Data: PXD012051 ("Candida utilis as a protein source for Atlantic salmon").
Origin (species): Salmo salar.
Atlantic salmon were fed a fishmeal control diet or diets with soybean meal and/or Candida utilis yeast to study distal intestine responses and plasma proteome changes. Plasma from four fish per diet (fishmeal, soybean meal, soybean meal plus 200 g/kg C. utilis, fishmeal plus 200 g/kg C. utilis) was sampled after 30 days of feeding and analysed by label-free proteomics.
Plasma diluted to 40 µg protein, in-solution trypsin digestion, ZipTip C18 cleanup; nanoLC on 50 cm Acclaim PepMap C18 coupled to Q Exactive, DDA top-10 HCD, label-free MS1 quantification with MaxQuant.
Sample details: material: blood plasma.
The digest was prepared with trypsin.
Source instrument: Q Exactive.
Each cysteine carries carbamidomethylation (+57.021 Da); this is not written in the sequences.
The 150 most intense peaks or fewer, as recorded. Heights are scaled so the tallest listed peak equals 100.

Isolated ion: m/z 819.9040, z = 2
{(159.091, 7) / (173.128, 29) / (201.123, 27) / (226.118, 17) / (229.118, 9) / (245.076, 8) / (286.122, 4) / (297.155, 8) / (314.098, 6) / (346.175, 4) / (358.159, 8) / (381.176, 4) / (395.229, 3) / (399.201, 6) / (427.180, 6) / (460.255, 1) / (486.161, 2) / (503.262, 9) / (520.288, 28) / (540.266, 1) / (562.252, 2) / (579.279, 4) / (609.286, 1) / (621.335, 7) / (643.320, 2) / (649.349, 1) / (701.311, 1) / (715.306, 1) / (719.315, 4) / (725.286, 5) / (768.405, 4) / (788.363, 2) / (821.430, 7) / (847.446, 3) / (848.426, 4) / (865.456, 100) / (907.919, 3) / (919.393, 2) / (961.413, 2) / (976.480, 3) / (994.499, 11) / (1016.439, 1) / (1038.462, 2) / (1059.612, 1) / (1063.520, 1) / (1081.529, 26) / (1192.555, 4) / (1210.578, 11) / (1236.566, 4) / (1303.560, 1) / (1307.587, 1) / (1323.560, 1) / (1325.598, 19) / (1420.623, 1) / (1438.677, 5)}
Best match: SLLDESEPFTPTFR
Confidence: confident
Mods: none
Mass error: -0.2 ppm
Matched intensity: 74%
Bond coverage: 9 of 13
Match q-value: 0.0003
Protein match: Coagulation factor IX (FA9, C0HAI5)
Position in protein: 187-200
Assigned peaks:
  173.128 a2
  201.123 b2
  229.118 internal LD
  245.076 internal DE
  346.175 internal PFT
  358.159 internal LDE
  503.262 y4-17
  520.288 y4
  540.266 b5-18
  621.335 y5
  768.405 y6
  847.446 y7-18
  848.426 y7-17
  865.456 y7
  976.480 y8-18
  994.499 y8
  1063.520 y9-18
  1081.529 y9
  1192.555 y10-18
  1210.578 y10
  1307.587 y11-18
  1325.598 y11
  1438.677 y12